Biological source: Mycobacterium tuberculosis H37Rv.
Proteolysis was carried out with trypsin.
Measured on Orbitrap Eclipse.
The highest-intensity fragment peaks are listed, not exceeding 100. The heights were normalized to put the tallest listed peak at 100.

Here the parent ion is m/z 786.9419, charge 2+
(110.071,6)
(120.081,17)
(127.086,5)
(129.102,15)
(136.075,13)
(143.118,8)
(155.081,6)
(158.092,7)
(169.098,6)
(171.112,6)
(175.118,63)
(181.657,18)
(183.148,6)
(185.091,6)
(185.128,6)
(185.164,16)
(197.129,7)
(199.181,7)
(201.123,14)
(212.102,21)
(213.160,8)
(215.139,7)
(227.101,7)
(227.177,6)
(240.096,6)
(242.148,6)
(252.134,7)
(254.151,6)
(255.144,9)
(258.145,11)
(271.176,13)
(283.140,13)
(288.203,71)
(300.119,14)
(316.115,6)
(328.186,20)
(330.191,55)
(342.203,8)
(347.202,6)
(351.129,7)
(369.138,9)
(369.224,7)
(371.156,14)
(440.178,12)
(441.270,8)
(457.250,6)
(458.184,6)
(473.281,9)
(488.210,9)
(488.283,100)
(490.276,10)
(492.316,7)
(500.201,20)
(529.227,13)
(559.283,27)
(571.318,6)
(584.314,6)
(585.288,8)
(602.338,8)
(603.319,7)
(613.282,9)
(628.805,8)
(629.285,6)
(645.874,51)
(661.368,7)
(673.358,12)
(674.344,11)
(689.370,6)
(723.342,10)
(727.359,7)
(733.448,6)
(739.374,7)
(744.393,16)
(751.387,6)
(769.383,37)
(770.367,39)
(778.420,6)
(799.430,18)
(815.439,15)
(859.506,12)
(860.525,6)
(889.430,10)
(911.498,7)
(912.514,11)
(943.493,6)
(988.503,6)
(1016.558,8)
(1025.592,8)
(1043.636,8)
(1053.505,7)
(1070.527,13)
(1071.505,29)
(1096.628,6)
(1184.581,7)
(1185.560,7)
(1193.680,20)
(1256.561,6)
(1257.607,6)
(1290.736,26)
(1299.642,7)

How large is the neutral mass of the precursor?
It is 1571.869 Da, since (m/z − 1.00728) × 2 gives that value.

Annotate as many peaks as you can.
127.086 a2, 155.081 b2, 158.092 y1-NH3, 175.118 y1, 212.102 b3, 255.144 a4, 283.140 b4, 342.203 int. IVE, 492.316 int. PPALI, 571.318 y5, 645.874 y12++, 661.368 b8, 778.420 precursor-NH3++, 799.430 y7, 912.514 y8, 1025.592 y9, 1096.628 y10, 1193.680 y11, 1290.736 y12

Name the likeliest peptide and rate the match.
PGGAPPALIVELPGER (confidence 0.99)

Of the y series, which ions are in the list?
y1, y5, y7, y8, y9, y10, y11 and y12.

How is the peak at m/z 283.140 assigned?
The peak at m/z 283.140 is b4: the first 4 residues (PGGA), charge 1+.

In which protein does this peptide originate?
Uncharacterized protein Rv0487 (Rv0487, P9WKU9), residues 29 to 44.